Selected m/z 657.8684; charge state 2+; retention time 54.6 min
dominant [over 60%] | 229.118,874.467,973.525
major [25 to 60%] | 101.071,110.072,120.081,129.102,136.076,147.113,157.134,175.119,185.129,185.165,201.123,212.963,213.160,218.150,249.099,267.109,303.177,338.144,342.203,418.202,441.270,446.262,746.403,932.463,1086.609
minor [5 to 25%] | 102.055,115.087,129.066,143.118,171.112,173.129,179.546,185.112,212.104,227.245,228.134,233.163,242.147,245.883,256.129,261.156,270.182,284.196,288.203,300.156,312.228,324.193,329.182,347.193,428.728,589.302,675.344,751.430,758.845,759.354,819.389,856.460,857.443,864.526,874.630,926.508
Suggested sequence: EVIVQTEDIIR (firm)
Modifications: none
Chemical formula: C57H99N15O20
Calculated mass: 1313.7191 Da
Explained intensity: 37%
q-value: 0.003
Protein's organism: Bos taurus
Order not fixed by the main ion series: E1-V2, T6-I9
Assignments:
| m/z | ion |
|---|---|
| 101.071 | Q immonium |
| 102.055 | a(1) |
| 175.119 | y(1) |
| 201.123 | a(2) |
| 229.118 | b(2) |
| 288.203 | y(2) |
| 312.228 | internal VIV |
| 324.193 | b(3)-H2O |
| 329.182 | internal VQT |
| 342.203 | b(3) |
| 428.728 | y(7)-H2O^2+ |
| 441.270 | b(4) |
| 746.403 | y(6) |
| 856.460 | y(7)-H2O |
| 857.443 | y(7)-NH3 |
| 874.467 | y(7) |
| 973.525 | y(8) |
| 1086.609 | y(9) |

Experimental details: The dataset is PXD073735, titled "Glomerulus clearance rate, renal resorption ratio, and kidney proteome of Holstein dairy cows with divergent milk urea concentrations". Sampled organism(s): Bos taurus. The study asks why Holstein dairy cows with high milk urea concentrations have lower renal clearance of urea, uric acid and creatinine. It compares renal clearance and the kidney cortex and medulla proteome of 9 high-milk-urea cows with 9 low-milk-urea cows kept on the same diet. The peptides result from digestion with trypsin. The measurements were made on Q Exactive HF.